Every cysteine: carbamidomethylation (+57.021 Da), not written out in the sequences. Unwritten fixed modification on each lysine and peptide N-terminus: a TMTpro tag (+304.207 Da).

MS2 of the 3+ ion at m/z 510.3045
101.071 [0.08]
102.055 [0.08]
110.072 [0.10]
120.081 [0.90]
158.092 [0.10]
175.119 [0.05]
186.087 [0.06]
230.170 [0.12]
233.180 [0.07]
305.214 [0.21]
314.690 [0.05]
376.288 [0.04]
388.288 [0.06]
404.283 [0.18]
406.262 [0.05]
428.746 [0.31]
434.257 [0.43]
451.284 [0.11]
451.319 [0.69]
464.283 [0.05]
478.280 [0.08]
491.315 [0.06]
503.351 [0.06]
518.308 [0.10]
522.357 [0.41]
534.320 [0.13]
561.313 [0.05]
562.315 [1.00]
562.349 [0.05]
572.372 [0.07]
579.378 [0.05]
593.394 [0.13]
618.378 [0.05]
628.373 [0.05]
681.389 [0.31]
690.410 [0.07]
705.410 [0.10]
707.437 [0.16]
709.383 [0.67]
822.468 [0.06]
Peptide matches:
1) EQFINAAK (favoured)
2) EQFLQQK (outside chance)
The fragments do not clearly separate these candidates.
Precursor neutral mass: 1527.892 Da
Labelled peaks, assuming the first: 451.32 = y1, 522.36 = y2, 593.39 = y3, 707.44 = y4, 434.26 = b1, 562.32 = b2, 709.38 = b3, 822.47 = b4, 690.41 = y4-NH3, 406.26 = a1, 534.32 = a2, 681.39 = a3, 158.09 = int. NA-CO, 186.09 = int. NA, 101.07 = Q immonium, 102.06 = E immonium, 120.08 = F immonium, 305.21 = whole tag

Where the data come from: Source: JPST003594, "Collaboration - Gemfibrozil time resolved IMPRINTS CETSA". The sample comes from Homo sapiens. The sample: strain: PC3; fraction: 12. Digestion was done with trypsin. Instrument used: Q Exactive. Fragmentation used: HCD.